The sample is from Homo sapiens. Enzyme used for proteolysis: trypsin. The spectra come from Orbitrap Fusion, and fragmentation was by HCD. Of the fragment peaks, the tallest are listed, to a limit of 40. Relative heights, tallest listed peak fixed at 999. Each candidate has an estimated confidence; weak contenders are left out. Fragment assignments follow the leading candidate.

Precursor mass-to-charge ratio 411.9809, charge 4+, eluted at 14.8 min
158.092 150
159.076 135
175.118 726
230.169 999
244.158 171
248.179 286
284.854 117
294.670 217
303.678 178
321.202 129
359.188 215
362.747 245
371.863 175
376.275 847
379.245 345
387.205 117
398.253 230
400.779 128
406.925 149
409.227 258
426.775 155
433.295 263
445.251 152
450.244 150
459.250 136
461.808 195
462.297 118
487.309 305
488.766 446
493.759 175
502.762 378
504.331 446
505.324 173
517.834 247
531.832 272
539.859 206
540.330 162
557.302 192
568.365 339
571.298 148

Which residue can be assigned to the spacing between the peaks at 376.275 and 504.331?
Peak-to-peak difference 128.056; matches glutamine (Q), residue mass 128.059.

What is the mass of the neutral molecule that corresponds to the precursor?
In daltons, 1643.894, from (m/z − 1.00728) × 4.

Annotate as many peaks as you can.
- intact tag, 230.169
- y2-NH3 2+, 244.158
- b3 2+, 294.670
- y3 2+, 321.202
- b4 2+, 359.188
- y1, 376.275
- b6-H2O 2+, 450.244
- b6 2+, 459.250
- y2-NH3, 487.309
- b7-H2O 2+, 493.759
- b7 2+, 502.762
- y2, 504.331
- b8 2+, 571.298

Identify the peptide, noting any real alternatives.
[+229.1629]-SRDEVTSHQK[+229.1629] 0.99

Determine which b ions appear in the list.
b3, b4, b6, b7 and b8.

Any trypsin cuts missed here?
After R2; 1 in total.

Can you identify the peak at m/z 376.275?
The m/z 376.275 peak is y1, meaning the last residue (K), charge 1+.